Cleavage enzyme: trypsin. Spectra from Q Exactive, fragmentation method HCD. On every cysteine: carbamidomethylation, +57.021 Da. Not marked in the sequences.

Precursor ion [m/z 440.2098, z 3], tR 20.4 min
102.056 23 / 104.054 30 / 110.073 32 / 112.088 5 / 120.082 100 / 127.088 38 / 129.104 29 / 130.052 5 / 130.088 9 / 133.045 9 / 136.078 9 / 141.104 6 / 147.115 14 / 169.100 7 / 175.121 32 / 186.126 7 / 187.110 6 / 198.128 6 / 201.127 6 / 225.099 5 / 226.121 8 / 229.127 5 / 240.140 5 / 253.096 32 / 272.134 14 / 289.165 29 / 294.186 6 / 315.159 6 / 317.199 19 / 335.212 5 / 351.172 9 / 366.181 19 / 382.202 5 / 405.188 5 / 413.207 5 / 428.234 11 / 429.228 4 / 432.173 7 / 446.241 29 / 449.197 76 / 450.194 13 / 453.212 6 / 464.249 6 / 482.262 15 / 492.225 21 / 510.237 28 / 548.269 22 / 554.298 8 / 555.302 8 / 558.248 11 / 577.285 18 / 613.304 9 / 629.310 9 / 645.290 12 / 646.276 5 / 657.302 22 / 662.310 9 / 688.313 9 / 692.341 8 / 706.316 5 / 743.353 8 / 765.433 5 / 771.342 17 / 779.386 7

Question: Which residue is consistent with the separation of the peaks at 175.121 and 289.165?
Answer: The residue matching the gap of 114.044 is asparagine (N), residue mass 114.043.

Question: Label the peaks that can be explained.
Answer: 175.121 y(1) +R, 289.165 y(2) +N, 449.197 y(3) +C, 225.099 y(3)(2+), 548.269 y(4) +V, 662.310 y(5) +N, 405.188 y(6)(2+) +F, 253.096 b(2) +DH, 366.181 b(3) +L, 453.212 b(4) +S, 510.237 b(5) +G, 657.302 b(6) +F, 771.342 b(7) +N, 272.134 y(2)-NH3, 432.173 y(3)-NH3, 645.290 y(5)-NH3, 492.225 b(5)-H2O, 629.310 a(6), 743.353 a(7), 201.127 int LS, 110.073 immonium H, 112.088 immonium R-NH3, 120.082 immonium F, 133.045 immonium C(cam)

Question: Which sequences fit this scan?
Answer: DHLSGFNVCNR - 99%

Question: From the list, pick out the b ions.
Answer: b2, b3, b4, b5, b6 and b7.

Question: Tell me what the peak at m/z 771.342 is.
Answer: At m/z 771.342: b(7), corresponding to the first 7 residues (DHLSGFN), charge 1+.